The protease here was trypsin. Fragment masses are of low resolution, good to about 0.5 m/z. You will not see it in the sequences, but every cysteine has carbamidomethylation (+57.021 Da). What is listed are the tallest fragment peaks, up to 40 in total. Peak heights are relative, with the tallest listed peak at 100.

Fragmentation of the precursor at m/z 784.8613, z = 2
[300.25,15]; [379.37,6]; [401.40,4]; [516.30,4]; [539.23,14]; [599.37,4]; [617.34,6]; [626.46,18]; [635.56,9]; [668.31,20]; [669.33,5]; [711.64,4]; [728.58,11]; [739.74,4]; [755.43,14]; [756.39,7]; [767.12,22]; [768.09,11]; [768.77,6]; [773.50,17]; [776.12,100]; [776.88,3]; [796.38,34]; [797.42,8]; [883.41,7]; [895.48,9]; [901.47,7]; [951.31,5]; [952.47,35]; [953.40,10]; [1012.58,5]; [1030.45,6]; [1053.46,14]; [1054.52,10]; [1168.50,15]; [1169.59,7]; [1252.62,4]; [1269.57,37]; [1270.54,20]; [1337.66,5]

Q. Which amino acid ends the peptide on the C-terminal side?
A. The residue is arginine (R).

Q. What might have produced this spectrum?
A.
* LWTDTGVQECFGR 0.99

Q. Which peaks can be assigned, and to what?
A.
776.12 → precursor-H2O²⁺
1269.57 → y11
952.47 → y8
796.38 → y6
1270.54 → y11 iso1
668.31 → y5
626.46 → y11-H2O²⁺
773.50 → b7
1168.50 → y10
300.25 → b2
539.23 → y4
755.43 → b7-H2O
1053.46 → y9
728.58 → y12²⁺
953.40 → y8 iso1
1054.52 → y9 iso1
895.48 → y7
635.56 → y11²⁺
797.42 → y6 iso1
883.41 → b8-H2O
1169.59 → y10 iso1
901.47 → b8
617.34 → b5
379.37 → y3
1030.45 → b9
669.33 → y5 iso1
1012.58 → b9-H2O
1337.66 → b11
401.40 → b3
599.37 → b5-H2O
516.30 → b4
1252.62 → y11-NH3

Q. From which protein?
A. Guanine nucleotide-binding protein G(O) subunit alpha (CGI_10014759, K1R2S6), residues 131 to 143.

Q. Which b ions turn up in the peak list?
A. b2, b3, b4, b5, b7, b8, b9 and b11.

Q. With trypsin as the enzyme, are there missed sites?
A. None present.